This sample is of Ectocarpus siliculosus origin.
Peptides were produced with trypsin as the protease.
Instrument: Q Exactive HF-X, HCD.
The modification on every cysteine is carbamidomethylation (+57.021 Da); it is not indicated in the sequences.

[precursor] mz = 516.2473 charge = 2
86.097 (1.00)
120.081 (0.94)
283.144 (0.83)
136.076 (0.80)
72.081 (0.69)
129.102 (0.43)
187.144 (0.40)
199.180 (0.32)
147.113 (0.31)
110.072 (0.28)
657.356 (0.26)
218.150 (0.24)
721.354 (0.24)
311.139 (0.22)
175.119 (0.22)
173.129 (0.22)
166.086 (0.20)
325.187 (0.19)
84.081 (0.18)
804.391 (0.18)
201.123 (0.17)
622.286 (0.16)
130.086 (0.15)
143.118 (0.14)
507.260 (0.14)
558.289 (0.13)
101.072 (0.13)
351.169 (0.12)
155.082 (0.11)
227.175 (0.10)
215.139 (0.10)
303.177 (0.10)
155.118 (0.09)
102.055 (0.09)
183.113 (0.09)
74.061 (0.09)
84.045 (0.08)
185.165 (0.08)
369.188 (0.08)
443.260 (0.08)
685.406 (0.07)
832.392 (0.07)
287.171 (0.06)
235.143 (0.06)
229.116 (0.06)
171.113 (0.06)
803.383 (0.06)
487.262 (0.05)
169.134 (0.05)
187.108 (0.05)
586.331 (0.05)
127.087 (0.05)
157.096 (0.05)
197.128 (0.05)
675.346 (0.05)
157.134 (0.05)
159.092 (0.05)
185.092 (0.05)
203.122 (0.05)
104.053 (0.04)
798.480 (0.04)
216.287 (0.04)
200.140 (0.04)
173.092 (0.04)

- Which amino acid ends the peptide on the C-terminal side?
  The residue is lysine (K).

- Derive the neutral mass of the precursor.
  The value is 1030.480 Da, the product of (m/z − 1.00728) and 2.

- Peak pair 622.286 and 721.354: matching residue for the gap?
  The gap comes to 99.068. The residue that fits is valine (V), residue mass 99.068.

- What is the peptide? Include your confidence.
  FYVDGVGM[Oxidation]K
Estimated probability: 99%

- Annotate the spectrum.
  72.08 imm V, 84.08 imm K-NH3, 104.05 imm M, 120.08 imm F, 129.10 y1-H2O, 130.09 y1-NH3, 136.08 imm Y, 147.11 y1, 283.14 a2, 287.17 y3-CH4SO, 311.14 b2, 351.17 y3, 443.26 y5-CH4SO, 507.26 y5, 558.29 y6-CH4SO, 622.29 y6, 657.36 y7-CH4SO, 721.35 y7

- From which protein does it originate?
  VOC domain-containing protein (Esi_0099_0038, D8LU98), residues 146 to 154.

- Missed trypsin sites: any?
  None were missed.